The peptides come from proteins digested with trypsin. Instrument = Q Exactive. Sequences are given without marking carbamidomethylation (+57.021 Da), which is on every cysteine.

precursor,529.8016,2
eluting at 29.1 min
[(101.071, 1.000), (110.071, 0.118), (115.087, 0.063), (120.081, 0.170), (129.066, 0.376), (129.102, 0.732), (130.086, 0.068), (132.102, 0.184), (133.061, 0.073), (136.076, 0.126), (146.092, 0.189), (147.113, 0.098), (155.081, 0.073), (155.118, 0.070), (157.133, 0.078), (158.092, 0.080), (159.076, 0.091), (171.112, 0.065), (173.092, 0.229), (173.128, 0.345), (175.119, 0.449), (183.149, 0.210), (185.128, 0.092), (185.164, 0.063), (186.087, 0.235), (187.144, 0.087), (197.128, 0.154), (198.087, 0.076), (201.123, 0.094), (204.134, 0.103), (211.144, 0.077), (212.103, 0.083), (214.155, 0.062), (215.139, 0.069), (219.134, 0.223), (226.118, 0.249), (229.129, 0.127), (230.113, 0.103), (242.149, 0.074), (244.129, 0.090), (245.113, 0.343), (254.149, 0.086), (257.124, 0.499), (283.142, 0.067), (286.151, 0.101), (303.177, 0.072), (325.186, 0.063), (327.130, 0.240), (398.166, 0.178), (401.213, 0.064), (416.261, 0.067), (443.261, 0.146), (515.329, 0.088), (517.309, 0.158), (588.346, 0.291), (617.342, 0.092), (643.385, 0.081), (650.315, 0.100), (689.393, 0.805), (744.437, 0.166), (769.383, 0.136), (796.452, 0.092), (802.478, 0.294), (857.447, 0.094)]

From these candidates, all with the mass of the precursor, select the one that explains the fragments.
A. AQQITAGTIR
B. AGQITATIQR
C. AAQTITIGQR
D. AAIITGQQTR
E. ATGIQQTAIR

The answer is B. The counts of b and y ions that match are 2 for A, 9 for B, 2 for C, 1 for D and 4 for E.

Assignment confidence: high
Explained peaks:
175.119  y1
303.177  y2
416.261  y3
517.309  y4
588.346  y5
689.393  y6
802.478  y7
129.066  b2
257.124  b3
158.092  y1-NH3
286.151  y2-NH3
101.071  a2
229.129  a3